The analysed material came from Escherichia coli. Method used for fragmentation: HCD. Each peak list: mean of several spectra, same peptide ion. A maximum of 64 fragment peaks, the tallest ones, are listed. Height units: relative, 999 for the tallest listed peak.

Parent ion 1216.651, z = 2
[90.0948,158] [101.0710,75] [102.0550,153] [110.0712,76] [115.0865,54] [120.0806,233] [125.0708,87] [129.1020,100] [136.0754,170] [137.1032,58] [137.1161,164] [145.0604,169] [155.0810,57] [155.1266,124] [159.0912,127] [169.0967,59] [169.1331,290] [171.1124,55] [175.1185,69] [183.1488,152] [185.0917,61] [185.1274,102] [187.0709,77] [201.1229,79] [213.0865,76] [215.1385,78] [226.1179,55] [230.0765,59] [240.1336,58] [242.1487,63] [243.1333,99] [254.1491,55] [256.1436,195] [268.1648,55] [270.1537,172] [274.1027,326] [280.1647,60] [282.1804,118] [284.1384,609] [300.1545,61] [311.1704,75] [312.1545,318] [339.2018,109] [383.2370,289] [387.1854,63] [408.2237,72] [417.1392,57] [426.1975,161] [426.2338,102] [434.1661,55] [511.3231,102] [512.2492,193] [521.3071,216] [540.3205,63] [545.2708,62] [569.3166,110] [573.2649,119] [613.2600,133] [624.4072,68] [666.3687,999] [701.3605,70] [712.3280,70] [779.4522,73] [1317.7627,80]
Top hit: SGELPVDNFGVPLAGSLIPWIDK[Label:13C(6)15N(2)] (probable, 90%)
Molecular formula: C107[13C]6H174N24[15N]2O33 | Calculated monoisotopic mass: 2431.2879 Da | Matched intensity: 52%
Annotation: imm E = 102.0550, imm F = 120.0806, y1-H2O = 137.1161, b2 = 145.0604, y1 = 155.1266, imm W = 159.0912, internal-LAG = 242.1487, internal-GVP = 254.1491, y2 = 270.1537, b3 = 274.1027, internal-PLA = 282.1804, internal-GEL = 300.1545, internal-PVD = 312.1545, internal-PLAG = 339.2018, y3 = 383.2370, b4 = 387.1854, internal-PVDN = 426.1975, internal-PLAGS = 426.2338, internal-DNFG = 434.1661, internal-PWID = 512.2492, y4 = 569.3166, internal-PVDNF = 573.2649, y5 = 666.3687, y6 = 779.4522, y12 = 1317.7627